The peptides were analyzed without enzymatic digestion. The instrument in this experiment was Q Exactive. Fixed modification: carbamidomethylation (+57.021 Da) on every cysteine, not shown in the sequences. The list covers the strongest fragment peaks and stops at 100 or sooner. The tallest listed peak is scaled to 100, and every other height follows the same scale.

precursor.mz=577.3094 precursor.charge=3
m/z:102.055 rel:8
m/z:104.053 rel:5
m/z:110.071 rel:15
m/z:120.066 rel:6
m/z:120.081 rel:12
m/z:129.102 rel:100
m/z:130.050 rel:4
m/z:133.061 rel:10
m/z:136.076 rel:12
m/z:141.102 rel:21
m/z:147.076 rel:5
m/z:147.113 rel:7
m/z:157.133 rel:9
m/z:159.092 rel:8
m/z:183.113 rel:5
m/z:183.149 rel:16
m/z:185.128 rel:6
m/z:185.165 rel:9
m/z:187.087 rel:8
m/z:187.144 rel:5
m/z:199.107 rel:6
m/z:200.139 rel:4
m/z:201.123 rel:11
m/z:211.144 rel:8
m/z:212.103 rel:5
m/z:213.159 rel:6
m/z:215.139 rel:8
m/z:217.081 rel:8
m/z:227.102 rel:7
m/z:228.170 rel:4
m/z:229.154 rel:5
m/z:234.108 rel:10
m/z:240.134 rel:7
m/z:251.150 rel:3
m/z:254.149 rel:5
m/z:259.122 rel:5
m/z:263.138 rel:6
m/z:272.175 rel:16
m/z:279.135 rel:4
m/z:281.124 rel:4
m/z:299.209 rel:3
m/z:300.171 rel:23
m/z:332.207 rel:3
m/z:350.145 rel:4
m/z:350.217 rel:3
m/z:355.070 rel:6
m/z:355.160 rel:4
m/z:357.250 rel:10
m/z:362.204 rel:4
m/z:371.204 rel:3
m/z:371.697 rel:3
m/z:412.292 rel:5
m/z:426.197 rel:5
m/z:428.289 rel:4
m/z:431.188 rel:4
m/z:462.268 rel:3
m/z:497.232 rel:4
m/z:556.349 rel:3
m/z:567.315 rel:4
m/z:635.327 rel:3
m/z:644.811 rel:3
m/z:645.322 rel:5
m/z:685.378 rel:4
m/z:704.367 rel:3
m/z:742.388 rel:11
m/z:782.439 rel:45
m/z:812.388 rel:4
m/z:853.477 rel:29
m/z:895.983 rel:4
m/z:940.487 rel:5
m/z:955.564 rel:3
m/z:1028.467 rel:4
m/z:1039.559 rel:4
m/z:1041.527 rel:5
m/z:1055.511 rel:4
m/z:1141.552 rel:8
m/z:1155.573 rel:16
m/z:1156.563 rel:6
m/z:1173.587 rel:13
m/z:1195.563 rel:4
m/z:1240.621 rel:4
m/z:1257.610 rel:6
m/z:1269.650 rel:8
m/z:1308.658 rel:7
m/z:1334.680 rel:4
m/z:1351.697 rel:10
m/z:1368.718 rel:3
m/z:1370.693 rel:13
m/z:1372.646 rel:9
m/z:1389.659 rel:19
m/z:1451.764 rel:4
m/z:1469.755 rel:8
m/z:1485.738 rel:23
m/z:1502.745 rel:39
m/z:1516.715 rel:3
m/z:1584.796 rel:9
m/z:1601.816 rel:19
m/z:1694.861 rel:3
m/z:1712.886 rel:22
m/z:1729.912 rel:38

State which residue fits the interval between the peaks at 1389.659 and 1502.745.
Here the gap is 113.086, a match for leucine or isoleucine (L/I) with its residue mass of 113.084.

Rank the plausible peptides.
1) KVLTDYYRSLEKTN 0.99

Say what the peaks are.
133.061 y1 +N | 234.108 y2 +T | 362.204 y3 +K | 1173.587 y9 | 644.811 y10 2+ +D | 1389.659 y11 +T | 1502.745 y12 +L | 1601.816 y13 +V | 228.170 b2 +KV | 1039.559 b8 | 1368.718 b11 +SLE | 217.081 y2-NH3 | 1155.573 y9-H2O | 1156.563 y9-NH3 | 1372.646 y11-NH3 | 1485.738 y12-NH3 | 1584.796 y13-NH3 | 211.144 b2-NH3 | 1351.697 b11-NH3 | 1729.912 p | 102.055 imm. E | 136.076 imm. Y

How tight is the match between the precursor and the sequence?
+1.0 ppm, based on a calculated m/z of 577.3088.

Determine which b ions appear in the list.
b2, b8 and b11.